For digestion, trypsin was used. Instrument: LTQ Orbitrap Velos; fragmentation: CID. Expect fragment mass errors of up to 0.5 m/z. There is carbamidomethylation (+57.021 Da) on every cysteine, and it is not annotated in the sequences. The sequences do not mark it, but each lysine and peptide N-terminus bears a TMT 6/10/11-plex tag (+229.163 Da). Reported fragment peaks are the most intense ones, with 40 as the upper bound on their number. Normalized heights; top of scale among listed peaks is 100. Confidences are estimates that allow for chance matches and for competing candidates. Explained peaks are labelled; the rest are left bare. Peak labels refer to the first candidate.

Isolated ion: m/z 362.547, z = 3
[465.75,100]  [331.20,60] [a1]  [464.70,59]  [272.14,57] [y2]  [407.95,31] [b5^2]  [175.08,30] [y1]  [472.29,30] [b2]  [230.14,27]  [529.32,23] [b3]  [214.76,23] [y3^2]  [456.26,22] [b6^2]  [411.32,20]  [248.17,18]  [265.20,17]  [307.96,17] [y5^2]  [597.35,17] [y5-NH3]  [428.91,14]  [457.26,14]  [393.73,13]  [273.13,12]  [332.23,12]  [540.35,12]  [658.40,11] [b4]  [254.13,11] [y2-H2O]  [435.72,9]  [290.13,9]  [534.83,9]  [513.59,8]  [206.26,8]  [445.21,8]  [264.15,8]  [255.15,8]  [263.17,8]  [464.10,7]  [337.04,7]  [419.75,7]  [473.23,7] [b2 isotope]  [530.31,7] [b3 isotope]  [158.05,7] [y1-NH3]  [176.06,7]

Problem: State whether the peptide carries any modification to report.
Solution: No reportable modification.

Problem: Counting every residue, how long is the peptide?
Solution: It has 7 residues.

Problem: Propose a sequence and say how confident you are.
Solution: {"ELGERPR": "99%"}

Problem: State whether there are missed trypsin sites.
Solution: No, none.

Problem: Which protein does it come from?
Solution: MIF4G-like type 1 domain-containing protein (PECAL_6P05040, A0A8J2X4H0), residues 115 to 121; number of other genes with the same peptide: 1.

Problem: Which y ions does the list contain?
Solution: y1, y2, y3 and y5.

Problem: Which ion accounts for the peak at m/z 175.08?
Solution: What appears at m/z 175.08 is y1, namely the last residue (R), charge 1+.